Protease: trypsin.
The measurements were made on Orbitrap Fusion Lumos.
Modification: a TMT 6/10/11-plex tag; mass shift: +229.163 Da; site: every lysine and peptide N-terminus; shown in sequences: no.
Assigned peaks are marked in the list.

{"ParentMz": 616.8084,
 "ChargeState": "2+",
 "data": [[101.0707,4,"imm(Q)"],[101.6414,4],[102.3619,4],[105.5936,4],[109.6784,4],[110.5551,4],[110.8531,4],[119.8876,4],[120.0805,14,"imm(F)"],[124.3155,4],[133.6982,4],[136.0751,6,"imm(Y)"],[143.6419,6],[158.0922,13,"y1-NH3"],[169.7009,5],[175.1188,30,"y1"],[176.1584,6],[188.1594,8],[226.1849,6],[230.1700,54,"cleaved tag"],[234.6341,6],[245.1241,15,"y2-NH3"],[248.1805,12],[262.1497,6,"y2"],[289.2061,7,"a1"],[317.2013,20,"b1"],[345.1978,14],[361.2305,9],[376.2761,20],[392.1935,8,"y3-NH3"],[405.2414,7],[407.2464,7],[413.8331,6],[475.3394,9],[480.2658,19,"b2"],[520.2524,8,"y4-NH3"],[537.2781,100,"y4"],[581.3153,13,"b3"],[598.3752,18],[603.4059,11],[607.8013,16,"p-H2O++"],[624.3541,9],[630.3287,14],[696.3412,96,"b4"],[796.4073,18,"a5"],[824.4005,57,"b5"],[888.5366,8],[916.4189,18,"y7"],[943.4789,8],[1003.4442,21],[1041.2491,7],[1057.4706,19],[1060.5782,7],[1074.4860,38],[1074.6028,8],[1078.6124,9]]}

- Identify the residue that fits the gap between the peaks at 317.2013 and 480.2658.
  Peak-to-peak difference 163.0645; matches tyrosine (Y), residue mass 163.0633.

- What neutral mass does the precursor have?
  1231.602 Da, found by subtracting 1.00728 from the m/z and multiplying the difference by 2.

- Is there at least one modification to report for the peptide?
  Nope.

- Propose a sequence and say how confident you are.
  SYTDQFSR (almost certain, 99%)

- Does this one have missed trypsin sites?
  No missed sites.

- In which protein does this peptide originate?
  Tight junction protein 1 (TJP1, O97758), residues 1064 to 1071; the same sequence is also encoded elsewhere (other genes: 1).

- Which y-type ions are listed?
  y1, y2, y4 and y7.